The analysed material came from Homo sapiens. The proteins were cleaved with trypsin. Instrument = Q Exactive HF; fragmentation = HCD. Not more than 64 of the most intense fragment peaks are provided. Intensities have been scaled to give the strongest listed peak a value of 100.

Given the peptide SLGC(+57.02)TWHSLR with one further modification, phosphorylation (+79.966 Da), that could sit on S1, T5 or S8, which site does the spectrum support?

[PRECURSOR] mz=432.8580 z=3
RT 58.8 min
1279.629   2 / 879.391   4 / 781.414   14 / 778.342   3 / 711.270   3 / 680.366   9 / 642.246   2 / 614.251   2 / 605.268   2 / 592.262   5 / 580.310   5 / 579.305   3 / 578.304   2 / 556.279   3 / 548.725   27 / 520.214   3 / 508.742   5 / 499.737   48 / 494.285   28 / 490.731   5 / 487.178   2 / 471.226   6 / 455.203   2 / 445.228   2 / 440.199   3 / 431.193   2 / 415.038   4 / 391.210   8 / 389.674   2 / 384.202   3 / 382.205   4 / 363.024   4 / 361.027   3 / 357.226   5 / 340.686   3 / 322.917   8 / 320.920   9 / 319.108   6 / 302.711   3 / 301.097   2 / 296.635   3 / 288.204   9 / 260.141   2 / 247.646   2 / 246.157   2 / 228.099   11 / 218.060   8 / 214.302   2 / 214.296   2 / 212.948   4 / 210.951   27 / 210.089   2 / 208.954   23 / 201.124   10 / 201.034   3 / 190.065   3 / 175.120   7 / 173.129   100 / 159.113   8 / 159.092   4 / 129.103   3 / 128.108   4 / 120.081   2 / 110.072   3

S8, not T5, is consistent with y4^2 at 296.635, y4 at 592.262 and y5 at 778.342. The assignment to S8 agrees with b2 at 201.124, y8^2 at 548.725 and y4 at 592.262, while the assignment to S1 does not. The answer is S8, corresponding to SLGC(+57.02)TWHS(+79.97)LR.

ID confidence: 99%
Ion assignments: 175.120 y1 | 288.204 y2 | 455.203 y3 | 592.262 y4 | 296.635 y4^2 | 778.342 y5 | 389.674 y5^2 | 879.391 y6 | 440.199 y6^2 | 520.214 y7^2 | 548.725 y8^2 | 605.268 y9^2 | 201.124 b2 | 357.226 y3-H3PO4 | 494.285 y4-H3PO4 | 247.646 y4-H3PO4^2 | 680.366 y5-H3PO4 | 340.686 y5-H3PO4^2 | 781.414 y6-H3PO4 | 391.210 y6-H3PO4^2 | 431.193 y6-H2O^2 | 471.226 y7-H3PO4^2 | 499.737 y8-H3PO4^2 | 556.279 y9-H3PO4^2 | 173.129 a2 | 190.065 internal-GC(+57.02)-CO | 218.060 internal-GC(+57.02) | 301.097 internal-GC(+57.02)T-H2O | 319.108 internal-GC(+57.02)T | 110.072 immonium H | 159.092 immonium W